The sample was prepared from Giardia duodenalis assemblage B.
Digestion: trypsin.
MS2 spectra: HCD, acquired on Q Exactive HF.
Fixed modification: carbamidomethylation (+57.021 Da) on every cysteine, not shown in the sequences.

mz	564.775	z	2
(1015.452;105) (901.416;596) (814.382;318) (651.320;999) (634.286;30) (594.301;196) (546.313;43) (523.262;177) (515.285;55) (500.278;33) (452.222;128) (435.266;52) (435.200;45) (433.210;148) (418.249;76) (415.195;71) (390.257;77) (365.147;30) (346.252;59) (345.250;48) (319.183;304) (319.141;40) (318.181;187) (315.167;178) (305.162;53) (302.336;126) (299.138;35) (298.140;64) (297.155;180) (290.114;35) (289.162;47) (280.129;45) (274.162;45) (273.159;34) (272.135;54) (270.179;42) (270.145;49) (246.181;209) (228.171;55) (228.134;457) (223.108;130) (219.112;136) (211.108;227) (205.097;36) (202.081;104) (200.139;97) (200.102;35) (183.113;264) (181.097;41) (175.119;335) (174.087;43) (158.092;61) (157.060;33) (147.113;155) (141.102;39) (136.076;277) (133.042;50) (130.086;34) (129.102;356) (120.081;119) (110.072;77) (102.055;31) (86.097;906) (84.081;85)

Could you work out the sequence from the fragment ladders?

The precursor's neutral mass is 1127.535 Da, given m/z 564.775 and charge 2+.

Stepping through the y ions from the C-terminus, beginning from water plus a proton (19.018):
y1 175.119: +156.101 = R
y2 289.162: +114.043 = N
y3 452.222: +163.060 = Y
y4 523.262: +71.040 = A
y5 594.301: +71.039 = A
y6 651.320: +57.019 = G
y7 814.382: +163.062 = Y
y8 901.416: +87.034 = S
y9 1015.452: +114.036 = N
Gap between the last y ion and the whole peptide (MH+): 113.09 = L/I

b series, reading in from the N-terminus, initial value a proton (1.007):
b2 228.134: +227.127 = possibly A + R, or L/I + N, or Q + V (order not shown)
b3 315.167: +87.033 = S

The peptide LNSYGAAYNR is the match, with a theoretical mass of 1127.536 Da. The mass differences alone cannot distinguish L from I.

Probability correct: 0.99
Peak identities: imm L/I at 86.097, imm Y at 136.076, y1-NH3+ at 158.092, int(NS-CO) at 174.087, y1+ at 175.119, int(GAA) at 200.102, a2+ at 200.139, int(NS) at 202.081, b2-NH3+ at 211.108, b2+ at 228.134, y2-NH3+ at 272.135, y2+ at 289.162, b3-H2O+ at 297.155, b3-NH3+ at 298.140, b3+ at 315.167, int(NSY) at 365.147, y3-NH3+ at 435.200, y3+ at 452.222, y4+ at 523.262, y5+ at 594.301, y6+ at 651.320, y7+ at 814.382, y8+ at 901.416, y9+ at 1015.452